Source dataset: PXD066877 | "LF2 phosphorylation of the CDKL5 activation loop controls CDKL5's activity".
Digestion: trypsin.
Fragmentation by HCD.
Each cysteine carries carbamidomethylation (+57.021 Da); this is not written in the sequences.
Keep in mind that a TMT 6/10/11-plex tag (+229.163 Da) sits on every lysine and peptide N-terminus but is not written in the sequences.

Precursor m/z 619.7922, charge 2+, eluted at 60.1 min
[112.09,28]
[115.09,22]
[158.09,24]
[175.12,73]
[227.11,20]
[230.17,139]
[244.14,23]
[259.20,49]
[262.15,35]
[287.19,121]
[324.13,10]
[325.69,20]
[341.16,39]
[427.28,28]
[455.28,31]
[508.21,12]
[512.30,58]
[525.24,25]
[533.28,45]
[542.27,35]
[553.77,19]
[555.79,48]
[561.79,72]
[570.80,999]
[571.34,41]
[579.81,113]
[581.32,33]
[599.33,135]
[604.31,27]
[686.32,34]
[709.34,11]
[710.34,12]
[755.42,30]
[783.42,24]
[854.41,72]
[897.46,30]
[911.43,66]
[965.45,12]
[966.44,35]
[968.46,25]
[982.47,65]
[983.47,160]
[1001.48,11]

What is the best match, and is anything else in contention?
GPAGSPSNS[Phospho]R, 95%

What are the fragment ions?
- immonium R-17, 112.09
- y1-17, 158.09
- y1, 175.12
- cleaved tag, 230.17
- y2-98, 244.14
- a1, 259.20
- b1, 287.19
- a3, 427.28
- b3, 455.28
- b4, 512.30
- y5-98, 542.27
- parent-98(2+), 570.80
- a5, 571.34
- b5-18, 581.32
- b5, 599.33
- y7-98, 686.32
- a7, 755.42
- b7, 783.42
- y9-98, 854.41
- b8, 897.46

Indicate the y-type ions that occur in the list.
y1.

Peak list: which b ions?
b1, b3, b4, b5, b7 and b8.

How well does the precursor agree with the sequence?
The calculated m/z equals 619.7900; accordingly, the error equals +3.5 ppm.